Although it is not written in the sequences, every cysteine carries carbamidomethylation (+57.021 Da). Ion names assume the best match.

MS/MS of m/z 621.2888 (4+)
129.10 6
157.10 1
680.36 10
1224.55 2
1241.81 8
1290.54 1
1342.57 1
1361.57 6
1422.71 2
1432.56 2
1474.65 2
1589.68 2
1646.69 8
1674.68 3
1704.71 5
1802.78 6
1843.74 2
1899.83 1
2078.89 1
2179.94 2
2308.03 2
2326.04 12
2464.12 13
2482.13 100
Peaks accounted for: [(680.36, "y6"), (1422.71, "y13"), (2326.04, "y20"), (157.10, "b2 +GV"), (1432.56, "b13"), (1674.68, "b15 +IE"), (1802.78, "b16 +K"), (1899.83, "b17 +P"), (2308.03, "y20-H2O"), (129.10, "a2"), (1646.69, "a15"), (2482.13, "precursor")]
Candidate: GVDDLDFFIGDEAIEKPTYATK with a calcium ion in place of two protons (+37.947 Da) (unlocalised) (40%) / none of these (60%)

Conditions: This sample is of Mus musculus origin. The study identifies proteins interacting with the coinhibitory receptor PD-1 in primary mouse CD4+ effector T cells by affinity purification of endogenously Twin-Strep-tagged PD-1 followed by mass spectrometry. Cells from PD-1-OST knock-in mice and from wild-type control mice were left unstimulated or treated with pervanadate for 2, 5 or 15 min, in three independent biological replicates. Sample details: material: CD4+ effector T cells; extract: Strep-Tactin affinity purification of PD-1 complexes. Protein cleavage by trypsin. Recorded on Orbitrap Fusion Lumos. Processing: isotope clusters collapsed and converted to charge 1; other peaks left as measured.